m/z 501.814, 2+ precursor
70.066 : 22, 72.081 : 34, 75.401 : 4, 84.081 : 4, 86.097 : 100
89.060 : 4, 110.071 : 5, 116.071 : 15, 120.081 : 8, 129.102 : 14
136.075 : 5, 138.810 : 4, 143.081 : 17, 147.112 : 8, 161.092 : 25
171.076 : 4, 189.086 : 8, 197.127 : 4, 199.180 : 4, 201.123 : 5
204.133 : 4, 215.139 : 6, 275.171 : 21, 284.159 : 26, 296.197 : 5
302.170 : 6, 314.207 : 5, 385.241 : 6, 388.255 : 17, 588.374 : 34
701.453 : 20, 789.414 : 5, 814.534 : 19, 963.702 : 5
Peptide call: STLLSILAGK - firm
Monoisotopic mass: 1001.6121 Da
Intensity explained: 72%
Bond coverage: 7 of 9
Protein: CCR4-associated factor 16, putative (PBANKA_1010800, A0A509AJJ9)
Organism: Plasmodium berghei
Labelled peaks: immonium K-NH3 (84.08); immonium L/I (86.10); y1-H2O (129.10); y1 (147.11); a2 (161.09); b2-H2O (171.08); b2 (189.09); int TL-H2O (197.13); int LS (201.12); y2 (204.13); int TL (215.14); y3 (275.17); b3-H2O (284.16); int LLS-H2O (296.20); b3 (302.17); int LLS (314.21); int SILA (385.24); y4 (388.26); y6 (588.37); y7 (701.45); y8 (814.53)

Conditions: Digestion enzyme: trypsin. MS instrument: Q Exactive Plus.